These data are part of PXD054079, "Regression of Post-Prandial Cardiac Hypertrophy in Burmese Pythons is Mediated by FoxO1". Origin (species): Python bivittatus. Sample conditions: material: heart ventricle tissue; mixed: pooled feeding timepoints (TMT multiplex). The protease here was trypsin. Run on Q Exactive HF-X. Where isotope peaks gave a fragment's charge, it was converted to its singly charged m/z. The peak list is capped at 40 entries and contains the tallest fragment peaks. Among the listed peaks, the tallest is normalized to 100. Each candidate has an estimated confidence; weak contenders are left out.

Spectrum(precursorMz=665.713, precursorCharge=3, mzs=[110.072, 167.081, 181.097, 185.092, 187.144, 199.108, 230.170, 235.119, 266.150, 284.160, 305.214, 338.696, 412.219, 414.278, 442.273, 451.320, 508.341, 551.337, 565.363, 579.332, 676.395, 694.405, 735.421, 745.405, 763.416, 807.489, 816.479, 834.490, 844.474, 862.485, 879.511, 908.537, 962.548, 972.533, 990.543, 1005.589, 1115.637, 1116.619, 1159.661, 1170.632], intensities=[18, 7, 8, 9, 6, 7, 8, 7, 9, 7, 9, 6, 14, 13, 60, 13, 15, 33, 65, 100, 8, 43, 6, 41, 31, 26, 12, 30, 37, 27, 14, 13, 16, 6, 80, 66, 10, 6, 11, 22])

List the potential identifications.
{"(+304.21)-HHPSVQPTLEGGK(+304.21)": 0.99}

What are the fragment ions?
  110.072 immonium H
  167.081 internal PS-H2O
  181.097 internal PT-H2O
  185.092 internal PS
  199.108 internal PT
  235.119 internal HP
  266.150 internal PSV-H2O
  284.160 internal PSV
  305.214 cleaved tag
  338.696 b3++
  412.219 internal PSVQ
  414.278 a1+
  442.273 b1+
  451.320 y1+
  508.341 y2+
  551.337 a2+
  565.363 y3+
  579.332 b2+
  676.395 y4-H2O+
  694.405 y4+
  735.421 a4+
  745.405 b4-H2O+
  763.416 b4+
  807.489 y5+
  834.490 a5+
  844.474 b5-H2O+
  862.485 b5+
  908.537 y6+
  962.548 a6+
  972.533 b6-H2O+
  990.543 b6+
  1005.589 y7+
  1115.637 y8-H2O+
  1116.619 y8-NH3+
  1170.632 b8-H2O+

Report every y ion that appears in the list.
y1, y2, y3, y4, y5, y6 and y7.

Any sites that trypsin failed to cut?
None.